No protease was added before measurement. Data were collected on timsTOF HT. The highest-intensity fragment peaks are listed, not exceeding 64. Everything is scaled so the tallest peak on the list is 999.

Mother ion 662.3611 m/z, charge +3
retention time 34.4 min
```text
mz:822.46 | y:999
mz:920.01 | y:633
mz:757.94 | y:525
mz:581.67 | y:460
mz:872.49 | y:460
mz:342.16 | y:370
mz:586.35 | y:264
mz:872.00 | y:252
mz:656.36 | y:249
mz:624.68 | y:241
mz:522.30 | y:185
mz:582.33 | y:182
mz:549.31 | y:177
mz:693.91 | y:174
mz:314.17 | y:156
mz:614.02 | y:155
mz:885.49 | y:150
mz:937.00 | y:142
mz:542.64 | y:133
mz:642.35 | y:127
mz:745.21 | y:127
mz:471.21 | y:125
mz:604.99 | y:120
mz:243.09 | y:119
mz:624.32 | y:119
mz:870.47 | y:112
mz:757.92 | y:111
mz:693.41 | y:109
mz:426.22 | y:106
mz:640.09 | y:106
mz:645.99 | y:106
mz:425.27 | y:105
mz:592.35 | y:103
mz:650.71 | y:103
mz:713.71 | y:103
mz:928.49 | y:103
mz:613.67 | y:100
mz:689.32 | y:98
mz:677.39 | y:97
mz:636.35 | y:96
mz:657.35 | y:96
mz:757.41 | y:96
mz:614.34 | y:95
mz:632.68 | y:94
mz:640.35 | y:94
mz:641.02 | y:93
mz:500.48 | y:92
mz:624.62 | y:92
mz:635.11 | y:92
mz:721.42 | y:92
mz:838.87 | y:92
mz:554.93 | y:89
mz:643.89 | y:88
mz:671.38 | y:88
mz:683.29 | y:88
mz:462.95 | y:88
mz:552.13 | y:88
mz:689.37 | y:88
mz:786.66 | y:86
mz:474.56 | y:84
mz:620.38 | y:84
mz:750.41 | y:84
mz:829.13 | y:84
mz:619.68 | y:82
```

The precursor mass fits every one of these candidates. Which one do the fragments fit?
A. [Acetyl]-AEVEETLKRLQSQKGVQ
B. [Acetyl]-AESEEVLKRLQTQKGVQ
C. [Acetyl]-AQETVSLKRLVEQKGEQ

Final answer: A, [Acetyl]-AEVEETLKRLQSQKGVQ.

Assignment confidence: very high
Peak assignments: 243.09 is b(2) | 314.17 is a(3) | 342.16 is b(3) | 471.21 is b(4) | 522.30 is y(9)++ | 581.67 is y(15)+++ | 586.35 is y(10)++ | 624.68 is y(16)+++ | 656.36 is parent-H2O+++ | 683.29 is b(6)-H2O | 693.41 is y(12)++ | 693.91 is y(12)++ isotope | 757.94 is y(13)++ | 822.46 is y(14)++ | 870.47 is b(15)++ | 872.00 is y(15)++ | 920.01 is b(16)++